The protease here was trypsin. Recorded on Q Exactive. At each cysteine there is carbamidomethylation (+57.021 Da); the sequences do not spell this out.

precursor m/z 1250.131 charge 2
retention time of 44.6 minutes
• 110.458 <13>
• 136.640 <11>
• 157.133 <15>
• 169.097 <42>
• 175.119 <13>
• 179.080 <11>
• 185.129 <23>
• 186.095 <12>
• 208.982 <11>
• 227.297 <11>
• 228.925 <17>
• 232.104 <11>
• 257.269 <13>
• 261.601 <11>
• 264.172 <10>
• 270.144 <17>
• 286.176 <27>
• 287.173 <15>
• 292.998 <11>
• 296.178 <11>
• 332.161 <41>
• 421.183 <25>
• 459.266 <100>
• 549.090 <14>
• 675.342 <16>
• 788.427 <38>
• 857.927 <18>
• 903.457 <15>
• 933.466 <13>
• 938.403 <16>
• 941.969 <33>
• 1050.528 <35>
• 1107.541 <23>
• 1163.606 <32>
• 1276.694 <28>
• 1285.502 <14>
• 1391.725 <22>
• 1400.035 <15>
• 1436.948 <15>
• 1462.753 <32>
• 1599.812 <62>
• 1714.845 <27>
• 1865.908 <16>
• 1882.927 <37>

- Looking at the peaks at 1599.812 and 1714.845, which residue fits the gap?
  With a residue mass of 115.027, asparagine (N) with deamidation matches the gap of 115.033.

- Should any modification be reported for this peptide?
  Yes, report deamidation on N9.

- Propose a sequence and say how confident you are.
  AITPAYPAN[Deamidated]HADIIFDITDGNLR
Estimated probability: 99%
Alternative assignments: none

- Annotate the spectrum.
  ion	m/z
y4	459.27
y14	1599.81
int PA	169.10
int PAY	332.16
y7	788.43
y17	1882.93
y9	1050.53
y17^2	941.97
y10	1163.61
y13	1462.75
y11	1276.69
b3	286.18
y15	1714.85
int PAN[Deamidated]H	421.18
y20^2	1107.54
b2	185.13
y12	1391.73
y15^2	857.93
int TPA	270.14
y6	675.34
y17-NH3	1865.91
y8	903.46
a2	157.13
y17-NH3^2	933.47
y1	175.12

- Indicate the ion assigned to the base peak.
  m/z 459.266 represents y4, namely the last 4 residues (GNLR), charge 1+.

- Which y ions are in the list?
  y1, y4, y6, y7, y8, y9, y10, y11, y12, y13, y14, y15, y17 and y20.

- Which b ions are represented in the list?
  b2 and b3.